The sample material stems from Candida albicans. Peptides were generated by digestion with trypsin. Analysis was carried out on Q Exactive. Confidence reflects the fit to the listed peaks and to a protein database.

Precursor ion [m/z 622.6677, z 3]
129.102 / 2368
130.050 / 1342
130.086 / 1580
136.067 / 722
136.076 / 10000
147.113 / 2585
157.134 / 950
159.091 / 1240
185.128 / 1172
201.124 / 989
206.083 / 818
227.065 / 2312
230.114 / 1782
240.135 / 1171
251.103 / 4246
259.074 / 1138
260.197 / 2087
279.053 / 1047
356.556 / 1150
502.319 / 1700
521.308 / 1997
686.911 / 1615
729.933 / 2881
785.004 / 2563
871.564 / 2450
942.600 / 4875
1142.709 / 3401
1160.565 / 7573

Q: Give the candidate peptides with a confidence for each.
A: [Acetyl]-SDYSTQTVAQLKEILK
Reliability: confident, 99%

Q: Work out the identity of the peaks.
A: 129.102 y1-H2O+ | 130.050 b1+ | 130.086 y1-NH3+ | 136.076 Y immonium | 147.113 y1+ | 201.124 internal TV | 227.065 b2-H2O+ | 230.114 internal TQ | 251.103 internal YS | 260.197 y2+ | 502.319 y4+ | 729.933 y13++ | 871.564 y7+ | 942.600 y8+ | 1142.709 y10+

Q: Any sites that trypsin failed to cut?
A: The number of missed sites is 1: after K12.